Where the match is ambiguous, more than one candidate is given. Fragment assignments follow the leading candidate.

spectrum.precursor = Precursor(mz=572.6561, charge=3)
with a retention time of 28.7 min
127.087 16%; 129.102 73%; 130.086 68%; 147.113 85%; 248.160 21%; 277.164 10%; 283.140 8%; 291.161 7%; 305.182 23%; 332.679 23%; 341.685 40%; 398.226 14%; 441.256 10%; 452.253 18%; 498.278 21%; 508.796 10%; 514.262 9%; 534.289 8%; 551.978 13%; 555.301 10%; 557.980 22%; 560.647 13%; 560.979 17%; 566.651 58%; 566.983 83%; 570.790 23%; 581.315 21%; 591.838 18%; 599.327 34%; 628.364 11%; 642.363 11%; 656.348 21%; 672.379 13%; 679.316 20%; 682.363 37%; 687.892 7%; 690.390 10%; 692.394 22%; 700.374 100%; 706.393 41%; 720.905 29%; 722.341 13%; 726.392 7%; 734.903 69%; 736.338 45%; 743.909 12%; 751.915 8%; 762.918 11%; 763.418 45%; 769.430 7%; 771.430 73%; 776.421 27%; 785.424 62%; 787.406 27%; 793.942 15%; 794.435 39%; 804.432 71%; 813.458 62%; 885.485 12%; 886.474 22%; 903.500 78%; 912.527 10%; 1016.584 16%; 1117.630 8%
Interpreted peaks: 129.102 y1-H2O | 130.086 y1-NH3 | 147.113 y1 | 248.160 y2 | 291.161 b5-H2O^2 | 305.182 y3 | 341.685 b6-H2O^2 | 398.226 b7-H2O^2 | 441.256 b3 | 452.253 y8^2 | 498.278 b4 | 508.796 y9^2 | 534.289 y5 | 566.651 precursor-H2O^3 | 566.983 precursor-NH3^3 | 581.315 b5-H2O | 591.838 b10^2 | 599.327 b5 | 642.363 b11^2 | 672.379 y6-H2O | 682.363 b6-H2O | 687.892 y13^2 | 690.390 y6 | 700.374 b6 | 706.393 b12^2 | 726.392 b13-NH3^2 | 734.903 b13^2 | 751.915 y14^2 | 776.421 b14-H2O^2 | 785.424 b14^2 | 787.406 y7-NH3 | 804.432 y7 | 813.458 b7 | 885.485 y8-H2O | 886.474 y8-NH3 | 903.500 y8 | 912.527 b8 | 1016.584 y9 | 1117.630 y10
Candidate peptides: {"[Carbamidomethyl]-RQVGTTLVNRTQGTK": "85%"}
Elemental formula: C70H126N26O24; Precursor error: +1.5 ppm; Explained intensity: 71%; Cleavages seen: 14 of 14; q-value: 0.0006; Protein's organism: Trichoplusia ni; Observed mass: 1714.946 Da

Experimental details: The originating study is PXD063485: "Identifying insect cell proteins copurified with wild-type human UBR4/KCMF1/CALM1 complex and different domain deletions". organism=Trichoplusia ni. Experimental condition: strain: High Five cells; material: purified recombinant human UBR4/KCMF1/CALM1 complex with copurified insect proteins; extract: HisTrap affinity and size-exclusion purification. The protease here was trypsin. Setup: Orbitrap Exploris 480, HCD.